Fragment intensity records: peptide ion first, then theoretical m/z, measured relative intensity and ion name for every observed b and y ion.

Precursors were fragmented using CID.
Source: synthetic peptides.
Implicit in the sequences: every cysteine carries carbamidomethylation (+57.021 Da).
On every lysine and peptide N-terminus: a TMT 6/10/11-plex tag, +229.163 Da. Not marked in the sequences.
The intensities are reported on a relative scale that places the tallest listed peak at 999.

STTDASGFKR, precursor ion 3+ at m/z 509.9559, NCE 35
	Mz:175.119, height:20, id:y1
	Mz:368.737, height:10, id:y4++
	Mz:447.772, height:999, id:y6++
	Mz:606.333, height:20, id:y9++
	Mz:634.325, height:400, id:b4
	Mz:677.374, height:100, id:b9++
	Mz:705.362, height:20, id:b5
	Mz:849.415, height:10, id:b7

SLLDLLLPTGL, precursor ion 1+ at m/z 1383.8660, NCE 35
	Mz:430.286, height:30, id:b2
	Mz:543.370, height:60, id:b3
	Mz:658.397, height:589, id:b4
	Mz:771.481, height:519, id:b5
	Mz:884.565, height:999, id:b6
	Mz:997.649, height:450, id:b7
	Mz:1094.702, height:30, id:b8
	Mz:1195.750, height:90, id:b9
	Mz:1252.771, height:80, id:b10

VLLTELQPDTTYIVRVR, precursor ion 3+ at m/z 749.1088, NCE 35
	Mz:274.187, height:14, id:y2
	Mz:329.239, height:128, id:b1
	Mz:403.256, height:29, id:y6++
	Mz:430.288, height:71, id:y3
	Mz:442.323, height:128, id:b2
	Mz:453.780, height:43, id:y7++
	Mz:504.303, height:999, id:y8++
	Mz:529.357, height:86, id:y4
	Mz:555.407, height:200, id:b3
	Mz:561.817, height:71, id:y9++
	Mz:610.343, height:385, id:y10++
	Mz:642.441, height:285, id:y5
	Mz:656.454, height:185, id:b4
	Mz:674.373, height:100, id:y11++
	Mz:730.915, height:685, id:y12++
	Mz:785.497, height:471, id:b5
	Mz:795.436, height:71, id:y13++
	Mz:805.504, height:100, id:y6
	Mz:845.960, height:157, id:y14++
	Mz:898.581, height:157, id:b6
	Mz:902.502, height:171, id:y15++
	Mz:906.552, height:86, id:y7
	Mz:959.044, height:514, id:y16++
	Mz:986.569, height:214, id:b15++
	Mz:1007.600, height:285, id:y8
	Mz:1026.640, height:342, id:b7
	Mz:1036.104, height:371, id:b16++
	Mz:1122.627, height:29, id:y9
	Mz:1123.692, height:29, id:b8
	Mz:1219.679, height:86, id:y10
	Mz:1238.719, height:185, id:b9
	Mz:1339.767, height:157, id:b10

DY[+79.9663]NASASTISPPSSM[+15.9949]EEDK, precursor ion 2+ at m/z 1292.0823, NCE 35
	Mz:376.276, height:90, id:y1
	Mz:491.303, height:30, id:y2
	Mz:588.227, height:30, id:b2
	Mz:620.345, height:40, id:y3
	Mz:702.270, height:70, id:b3
	Mz:749.388, height:30, id:y4
	Mz:773.307, height:90, id:b4
	Mz:860.339, height:30, id:b5
	Mz:896.423, height:50, id:y5
	Mz:931.376, height:120, id:b6
	Mz:983.455, height:50, id:y6
	Mz:1018.408, height:50, id:b7
	Mz:1070.487, height:60, id:y7
	Mz:1119.456, height:10, id:b8
	Mz:1167.540, height:120, id:y8
	Mz:1232.540, height:120, id:b9
	Mz:1264.593, height:999, id:y9
	Mz:1319.572, height:100, id:b10
	Mz:1351.625, height:569, id:y10
	Mz:1416.625, height:10, id:b11
	Mz:1464.709, height:70, id:y11
	Mz:1565.757, height:60, id:y12
	Mz:1652.789, height:100, id:y13
	Mz:1723.826, height:50, id:y14
	Mz:1810.858, height:50, id:y15
	Mz:1881.895, height:20, id:y16
	Mz:1963.819, height:20, id:b16

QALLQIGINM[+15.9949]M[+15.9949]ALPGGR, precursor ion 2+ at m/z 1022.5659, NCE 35
	Mz:358.229, height:200, id:b1
	Mz:386.215, height:799, id:y4
	Mz:429.266, height:200, id:b2
	Mz:542.350, height:599, id:b3
	Mz:655.434, height:400, id:b4
	Mz:783.493, height:999, id:b5
	Mz:896.577, height:999, id:b6
	Mz:953.598, height:200, id:b7
	Mz:978.450, height:200, id:y9
	Mz:1066.682, height:400, id:b8
	Mz:1148.555, height:599, id:y11
	Mz:1261.639, height:400, id:y12
	Mz:1389.698, height:200, id:y13
	Mz:1658.917, height:599, id:b13

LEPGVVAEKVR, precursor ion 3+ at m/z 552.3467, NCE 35
	Mz:175.119, height:160, id:y1
	Mz:274.187, height:30, id:y2
	Mz:316.226, height:310, id:y3++
	Mz:343.254, height:120, id:b1
	Mz:380.748, height:20, id:y4++
	Mz:416.266, height:90, id:y5++
	Mz:465.800, height:160, id:y6++
	Mz:472.297, height:579, id:b2
	Mz:515.335, height:130, id:y7++
	Mz:543.845, height:130, id:y8++
	Mz:569.350, height:40, id:b3
	Mz:592.372, height:999, id:y9++
	Mz:626.371, height:240, id:b4
	Mz:631.445, height:50, id:y3
	Mz:656.893, height:240, id:y10++
	Mz:691.426, height:500, id:b9++
	Mz:725.440, height:400, id:b5
	Mz:740.961, height:849, id:b10++
	Mz:760.488, height:70, id:y4
	Mz:824.508, height:110, id:b6
	Mz:831.525, height:130, id:y5
	Mz:895.545, height:50, id:b7
	Mz:930.593, height:100, id:y6
	Mz:1024.588, height:80, id:b8
	Mz:1029.662, height:30, id:y7
	Mz:1086.683, height:10, id:y8
	Mz:1183.736, height:60, id:y9